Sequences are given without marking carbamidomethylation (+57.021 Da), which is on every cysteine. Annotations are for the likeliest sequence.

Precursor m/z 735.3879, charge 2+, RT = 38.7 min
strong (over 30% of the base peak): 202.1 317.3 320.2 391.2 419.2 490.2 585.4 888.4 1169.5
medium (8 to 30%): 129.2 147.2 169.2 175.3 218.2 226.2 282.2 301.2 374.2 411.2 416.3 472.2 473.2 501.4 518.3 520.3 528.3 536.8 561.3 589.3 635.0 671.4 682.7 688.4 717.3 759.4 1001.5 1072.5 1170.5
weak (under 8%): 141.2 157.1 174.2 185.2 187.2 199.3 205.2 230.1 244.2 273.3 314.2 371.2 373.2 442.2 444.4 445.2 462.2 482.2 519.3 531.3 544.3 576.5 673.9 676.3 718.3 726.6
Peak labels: 157.1: y1-H2O; 174.2: a2; 175.3: y1; 185.2: b2-NH3; 202.1: b2; 273.3: a3; 301.2: b3; 501.4: y8(2+); 528.3: y4; 536.8: y9(2+); 585.4: y10(2+); 635.0: y11(2+); 671.4: y5-NH3; 688.4: y5; 726.6: parent-H2O(2+); 759.4: y6; 888.4: y7; 1001.5: y8; 1072.5: y9; 1169.5: y10; 1170.5: y10 M+1
Plausible peptides:
* SNVPALEACPQKR | 90%
Modifications: only the fixed ones; Calculated monoisotopic mass: 1468.7456 Da; Error: +10.6 ppm; Backbone bonds with an ion: 9 of 12

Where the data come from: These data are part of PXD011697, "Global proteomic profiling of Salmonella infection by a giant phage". Organism of origin: Salmonella phage SPN3US. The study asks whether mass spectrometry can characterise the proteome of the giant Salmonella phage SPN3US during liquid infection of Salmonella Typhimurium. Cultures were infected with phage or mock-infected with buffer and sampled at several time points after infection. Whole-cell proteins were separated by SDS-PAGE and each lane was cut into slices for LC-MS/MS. Experimental condition: material: cells; medium: M9CA medium with glucose. The protein sample was treated with trypsin for digestion. Run on Orbitrap Fusion Lumos. Fragment tolerance: 0.5 m/z.